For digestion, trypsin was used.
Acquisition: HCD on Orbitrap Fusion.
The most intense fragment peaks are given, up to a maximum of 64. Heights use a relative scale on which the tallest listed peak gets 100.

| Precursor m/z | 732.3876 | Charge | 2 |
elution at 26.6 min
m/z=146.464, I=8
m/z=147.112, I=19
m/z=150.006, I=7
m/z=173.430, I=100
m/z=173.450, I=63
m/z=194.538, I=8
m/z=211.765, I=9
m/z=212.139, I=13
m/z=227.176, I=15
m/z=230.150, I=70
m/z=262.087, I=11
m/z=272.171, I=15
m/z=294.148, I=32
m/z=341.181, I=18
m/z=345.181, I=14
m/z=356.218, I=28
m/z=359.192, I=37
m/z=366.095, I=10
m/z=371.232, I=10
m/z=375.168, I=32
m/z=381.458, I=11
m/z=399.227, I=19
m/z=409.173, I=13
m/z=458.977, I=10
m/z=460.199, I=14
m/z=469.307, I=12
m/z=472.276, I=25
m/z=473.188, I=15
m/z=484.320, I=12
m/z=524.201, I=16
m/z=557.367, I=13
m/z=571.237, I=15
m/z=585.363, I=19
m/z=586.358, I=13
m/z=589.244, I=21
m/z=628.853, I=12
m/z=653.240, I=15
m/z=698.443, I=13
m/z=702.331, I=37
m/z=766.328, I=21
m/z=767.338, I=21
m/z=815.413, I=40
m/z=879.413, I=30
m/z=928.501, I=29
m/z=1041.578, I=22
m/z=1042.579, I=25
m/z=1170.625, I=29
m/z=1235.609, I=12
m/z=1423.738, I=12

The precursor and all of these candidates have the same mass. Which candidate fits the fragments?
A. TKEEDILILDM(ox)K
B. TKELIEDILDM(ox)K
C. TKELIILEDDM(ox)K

Result: C, TKELIILEDDM(ox)K.

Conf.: 99%
Peak identities: 147.112 y(1)+, 212.139 b(2)-H2O+, 230.150 b(2)+, 294.148 y(2)+, 341.181 b(3)-H2O+, 356.218 ELI internal, 359.192 b(3)+, 409.173 y(3)+, 472.276 b(4)+, 473.188 LEDD internal, 524.201 y(4)+, 557.367 a(5)+, 585.363 b(5)+, 589.244 y(5)-CH4SO+, 653.240 y(5)+, 698.443 b(6)+, 702.331 y(6)-CH4SO+, 766.328 y(6)+, 815.413 y(7)-CH4SO+, 879.413 y(7)+, 928.501 y(8)-CH4SO+, 1041.578 y(9)-CH4SO+, 1042.579 y(9)-CH4SO+ M+1, 1170.625 b(10)+